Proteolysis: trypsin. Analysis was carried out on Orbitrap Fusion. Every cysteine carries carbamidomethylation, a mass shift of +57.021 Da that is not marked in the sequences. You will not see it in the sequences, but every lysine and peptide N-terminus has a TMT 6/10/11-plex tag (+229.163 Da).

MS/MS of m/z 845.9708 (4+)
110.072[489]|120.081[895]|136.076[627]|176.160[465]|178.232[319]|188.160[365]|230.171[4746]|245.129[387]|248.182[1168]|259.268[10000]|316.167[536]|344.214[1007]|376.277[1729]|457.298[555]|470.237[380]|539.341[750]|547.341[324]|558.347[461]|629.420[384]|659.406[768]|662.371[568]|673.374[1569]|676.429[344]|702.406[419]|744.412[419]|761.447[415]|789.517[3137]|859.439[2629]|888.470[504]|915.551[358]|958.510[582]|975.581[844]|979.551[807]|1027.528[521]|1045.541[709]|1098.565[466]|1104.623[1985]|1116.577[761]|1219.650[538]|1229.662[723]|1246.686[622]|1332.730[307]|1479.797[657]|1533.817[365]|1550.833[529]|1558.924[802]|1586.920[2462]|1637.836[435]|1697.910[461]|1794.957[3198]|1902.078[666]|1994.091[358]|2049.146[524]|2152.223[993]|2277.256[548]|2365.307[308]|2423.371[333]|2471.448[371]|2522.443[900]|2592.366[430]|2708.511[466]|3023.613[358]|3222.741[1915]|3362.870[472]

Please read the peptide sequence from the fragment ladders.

In neutral form, the 4+ precursor at m/z 845.9708 has a mass of 3379.854 Da.

y series read C-terminus first; origin at water plus a proton (19.018):
y1 376.277: +357.259 = K(+229.16)
y 676.429: +300.152 = an open gap
y 789.517: +113.088 = L/I
y 975.581: +186.064 = a mass that would fit W, or A + D, or E + G
y 1104.623: +129.042 = E
y 1219.650: +115.027 = D
y 1332.730: +113.080 = L/I
y 1479.797: +147.067 = F
y 1550.833: +71.036 = A
y 1697.910: +147.077 = F
y 1794.957: +97.047 = P
y 2152.223: +357.266 = K(+229.16)
y 2423.371: +271.148 = a mass that would fit D + R
y 2522.443: +99.072 = V
y 2708.511: +186.068 = a mass that would fit W, or A + D, or E + G
Step from the final y ion to the whole peptide (MH+): 672.35 = an open gap

b ions, from the N-terminus, starting at a proton (1.007):
b1 344.214: +343.207 = N with the terminal +229.16
b2 457.298: +113.084 = L/I
b3 558.347: +101.049 = T
b4 673.374: +115.027 = D
b5 744.412: +71.038 = A
b6 859.439: +115.027 = D
b7 958.510: +99.071 = V
b8 1045.541: +87.031 = S
b9 1116.577: +71.036 = A
b10 1229.662: +113.085 = L/I
b11 1586.920: +357.258 = K(+229.16)
b 1902.078: +315.158 = an open gap
b 2049.146: +147.068 = F
b 2277.256: +228.110 = a mass that would fit D + L/I, or E + V, or M + P
b 2592.366: +315.110 = a mass that would fit E + W

So far the sequence reads NLTDADVSALKPFAFLDE<186.064>L<300.152>K, with masses in place of the unread parts. Each L may be isoleucine.

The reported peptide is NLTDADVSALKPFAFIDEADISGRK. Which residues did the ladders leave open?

186.064 = AD (calculated 186.064)
300.152 = SGR (calculated 300.155)
Calculated mass 3379.860 Da; observed 3379.854 Da.

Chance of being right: 0.99
Peak labels:
ion	m/z
F immonium	120.081
intact tag	230.171
internal PF	245.129
internal PFA	316.167
b1	344.214
y1	376.277
b2	457.298
b3	558.347
internal SALK	629.420
y4-17	659.406
b4	673.374
y4	676.429
b5	744.412
y5	789.517
b6	859.439
b7	958.510
y7	975.581
b8-18	1027.528
b8	1045.541
b9-18	1098.565
y8	1104.623
b9	1116.577
y9	1219.650
b10	1229.662
y10	1332.730
y11	1479.797
y12-17	1533.817
y12	1550.833
a11	1558.924
b11	1586.920
y13	1697.910
y14	1794.957
b14	1902.078
b15	2049.146
y15	2152.223
b17	2277.256
y18	2423.371
y19	2522.443
b20	2592.366
y21	2708.511